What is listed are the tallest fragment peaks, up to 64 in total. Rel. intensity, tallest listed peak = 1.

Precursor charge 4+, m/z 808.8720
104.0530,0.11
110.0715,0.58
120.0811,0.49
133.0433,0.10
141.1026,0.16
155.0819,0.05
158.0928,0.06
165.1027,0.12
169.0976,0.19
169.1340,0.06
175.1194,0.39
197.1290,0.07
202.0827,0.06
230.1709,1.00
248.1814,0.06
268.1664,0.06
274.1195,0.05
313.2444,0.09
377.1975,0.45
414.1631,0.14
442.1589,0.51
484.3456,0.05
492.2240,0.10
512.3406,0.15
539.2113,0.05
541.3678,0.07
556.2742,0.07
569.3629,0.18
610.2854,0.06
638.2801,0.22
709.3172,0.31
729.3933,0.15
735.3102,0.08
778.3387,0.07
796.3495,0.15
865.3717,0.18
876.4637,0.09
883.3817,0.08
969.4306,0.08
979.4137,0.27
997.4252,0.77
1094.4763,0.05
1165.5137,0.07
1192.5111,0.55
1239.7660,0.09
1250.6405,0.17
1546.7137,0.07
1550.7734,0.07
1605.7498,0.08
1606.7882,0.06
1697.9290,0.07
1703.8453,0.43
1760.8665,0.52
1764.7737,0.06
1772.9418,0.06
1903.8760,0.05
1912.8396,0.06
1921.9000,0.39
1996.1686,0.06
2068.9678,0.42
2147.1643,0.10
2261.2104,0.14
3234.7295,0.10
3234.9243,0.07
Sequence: (ac)-MMHPVASSNPAFC(cam)GPGK(tmt)PSC(cam)LNEDAMR, probability 99%
PTMs: acetylation on the N-terminus, carbamidomethylation on C13, a TMT 6/10/11-plex tag on K17 and carbamidomethylation on C20
Calculated mass: 3231.4595 Da
Precursor error: -0.2 ppm
Explained intensity: 77%
Bonds covered: 17 of 26
Protein's organism: Homo sapiens
Residues whose order the peaks leave open: M1-H3, F12-C13, G16-K17, P18-L21, N22-E23, A25-M26
Peak labels: 104.0530: imm. M | 110.0715: imm. H | 120.0811: imm. F | 133.0433: imm. C(cam) | 141.1026: int(PA-CO) | 155.0819: int(GP) | 158.0928: y1-NH3 | 169.0976: int(PA) | 169.1340: int(PV-CO) | 175.1194: y1 | 197.1290: int(PV) | 202.0827: int(SN) | 230.1709: intact tag | 268.1664: int(PVA) | 377.1975: y3 | 414.1631: a3 | 442.1589: b3 | 492.2240: y4 | 512.3406: int(PGK(tmt)) | 539.2113: b4 | 556.2742: int(PVASSN) | 569.3629: int(GPGK(tmt)) | 610.2854: a5 | 638.2801: b5 | 709.3172: b6 | 735.3102: y6 | 778.3387: b7-H2O | 796.3495: b7 | 865.3717: b8-H2O | 883.3817: b8 | 969.4306: a9 | 979.4137: b9-H2O | 997.4252: b9 | 1094.4763: b10 | 1165.5137: b11 | 1192.5111: y10 | 1606.7882: y12 | 1703.8453: y13 | 1760.8665: y14 | 1903.8760: y15-NH3

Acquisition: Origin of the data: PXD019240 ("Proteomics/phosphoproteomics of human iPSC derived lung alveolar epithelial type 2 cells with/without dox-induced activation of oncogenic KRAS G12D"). The sample comes from Homo sapiens. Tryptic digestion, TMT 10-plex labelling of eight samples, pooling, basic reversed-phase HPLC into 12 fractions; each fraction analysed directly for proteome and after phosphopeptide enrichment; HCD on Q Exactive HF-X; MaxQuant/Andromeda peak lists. The digesting enzyme was trypsin. Tandem mass spectra were obtained on Q Exactive HF-X. These are deconvoluted peaks, so an ion of higher charge, the precursor included, can appear at its 1+ m/z.